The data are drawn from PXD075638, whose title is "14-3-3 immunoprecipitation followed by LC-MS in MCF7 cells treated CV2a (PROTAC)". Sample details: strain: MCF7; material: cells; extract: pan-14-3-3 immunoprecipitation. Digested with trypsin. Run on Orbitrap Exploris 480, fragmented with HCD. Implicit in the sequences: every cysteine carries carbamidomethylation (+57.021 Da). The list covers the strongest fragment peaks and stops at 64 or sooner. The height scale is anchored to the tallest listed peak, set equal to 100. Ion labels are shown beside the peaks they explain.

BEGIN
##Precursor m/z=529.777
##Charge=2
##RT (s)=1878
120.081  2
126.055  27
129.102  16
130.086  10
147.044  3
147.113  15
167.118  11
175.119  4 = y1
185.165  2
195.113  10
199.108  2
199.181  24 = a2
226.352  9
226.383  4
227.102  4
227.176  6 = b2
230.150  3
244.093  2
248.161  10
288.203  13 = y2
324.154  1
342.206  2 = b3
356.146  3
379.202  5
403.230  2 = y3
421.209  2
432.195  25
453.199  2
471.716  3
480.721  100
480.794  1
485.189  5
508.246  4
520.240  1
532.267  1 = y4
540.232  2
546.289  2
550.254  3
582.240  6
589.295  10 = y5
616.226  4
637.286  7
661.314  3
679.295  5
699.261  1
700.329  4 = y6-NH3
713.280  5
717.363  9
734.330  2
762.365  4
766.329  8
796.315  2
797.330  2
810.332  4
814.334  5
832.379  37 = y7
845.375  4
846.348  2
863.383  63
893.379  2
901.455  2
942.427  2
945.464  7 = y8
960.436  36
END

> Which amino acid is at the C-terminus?
Arginine, i.e. R.

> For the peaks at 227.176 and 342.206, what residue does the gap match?
The peaks are 115.030 apart, matching aspartate (D) with residue mass 115.027.

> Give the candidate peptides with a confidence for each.
1. LLDQGEDLR, 99%

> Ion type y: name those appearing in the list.
y1, y2, y3, y4, y5, y7 and y8.

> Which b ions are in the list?
b2 and b3.